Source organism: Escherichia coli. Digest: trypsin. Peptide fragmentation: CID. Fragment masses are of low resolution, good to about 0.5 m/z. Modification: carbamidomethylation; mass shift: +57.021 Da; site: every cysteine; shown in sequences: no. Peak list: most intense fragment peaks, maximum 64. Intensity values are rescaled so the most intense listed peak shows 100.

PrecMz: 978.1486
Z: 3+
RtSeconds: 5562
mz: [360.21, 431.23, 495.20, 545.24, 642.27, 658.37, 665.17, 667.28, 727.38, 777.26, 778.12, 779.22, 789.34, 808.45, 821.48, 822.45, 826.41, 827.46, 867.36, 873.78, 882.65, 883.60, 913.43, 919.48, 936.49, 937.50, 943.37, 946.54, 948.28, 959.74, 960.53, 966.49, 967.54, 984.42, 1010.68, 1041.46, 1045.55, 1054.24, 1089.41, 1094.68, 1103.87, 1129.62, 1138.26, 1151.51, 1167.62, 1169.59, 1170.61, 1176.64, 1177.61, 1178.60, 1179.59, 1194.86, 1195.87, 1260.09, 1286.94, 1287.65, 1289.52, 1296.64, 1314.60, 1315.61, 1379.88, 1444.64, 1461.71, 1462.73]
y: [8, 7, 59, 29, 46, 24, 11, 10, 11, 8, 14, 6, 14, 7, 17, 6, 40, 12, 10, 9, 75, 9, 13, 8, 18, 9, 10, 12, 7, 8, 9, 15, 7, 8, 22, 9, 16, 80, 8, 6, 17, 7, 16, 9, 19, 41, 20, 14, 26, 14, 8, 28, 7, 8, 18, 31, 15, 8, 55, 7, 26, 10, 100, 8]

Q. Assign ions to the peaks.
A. y_3 360.21, y_4 431.23, y_5 545.24, y_6 658.37, y_7 821.48, y_8 936.49, y_13++ 777.26, y_15++ 882.65, y_16++ 946.54, y_18++ 1010.68, y_19++ 1054.24, y_20++ 1103.87, y_21++ 1167.62, b_7 727.38, b_8 826.41, b_9 913.43, b_10 984.42, b_11 1041.46, b_12 1169.59, b_21++ 1138.26, b_26++ 1379.88, y_8-NH3 919.48, y_20-H2O++ 1094.68, b_8-H2O 808.45, b_12-H2O 1151.51, y_7 M+1 822.45, b_8 M+1 827.46, y_8 M+1 937.50, b_12 M+1 1170.61

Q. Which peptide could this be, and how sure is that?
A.
#1 LVEEGAQVSAGQPILEM[+15.9949]DLDYLNANAR (99%)